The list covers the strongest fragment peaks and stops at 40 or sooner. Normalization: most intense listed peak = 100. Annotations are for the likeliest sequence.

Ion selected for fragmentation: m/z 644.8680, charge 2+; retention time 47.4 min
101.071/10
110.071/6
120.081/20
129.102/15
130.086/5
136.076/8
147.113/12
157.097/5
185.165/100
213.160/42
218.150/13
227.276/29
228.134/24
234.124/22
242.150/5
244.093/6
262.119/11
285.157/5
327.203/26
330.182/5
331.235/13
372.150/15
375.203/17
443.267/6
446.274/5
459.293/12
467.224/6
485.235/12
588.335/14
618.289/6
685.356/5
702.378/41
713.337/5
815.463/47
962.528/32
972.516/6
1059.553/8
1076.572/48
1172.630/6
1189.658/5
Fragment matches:
| m/z | ion |
|---|---|
| 147.113 | y1 |
| 218.150 | y2 |
| 331.235 | y3 |
| 459.293 | y4 |
| 588.335 | y5 |
| 702.378 | y6 |
| 815.463 | y7 |
| 962.528 | y8 |
| 1076.572 | y9 |
| 1189.658 | y10 |
| 213.160 | b2 |
| 327.203 | b3 |
| 129.102 | y1-H2O |
| 130.086 | y1-NH3 |
| 685.356 | y6-NH3 |
| 1059.553 | y9-NH3 |
| 1172.630 | y10-NH3 |
| 185.165 | a2 |
| 228.134 | internal LN |
| 234.124 | internal NF-CO |
| 242.150 | internal QL |
| 244.093 | internal NE |
| 262.119 | internal NF |
| 372.150 | internal NEQ |
| 375.203 | internal LNF |
| 485.235 | internal LNEQ |
| 101.071 | imm(Q) |
| 120.081 | imm(F) |
ID: VLNFLNEQLAK (confident, 99%)
Modifications: none; Elemental formula: C59H97N15O17; Calculated mass: 1287.7187 Da; Intensity explained: 86%; Cleavages seen: 10 of 10; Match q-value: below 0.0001; Order not fixed by the main ion series: none

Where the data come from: Digestion was done with trypsin. Fragmentation mode: HCD.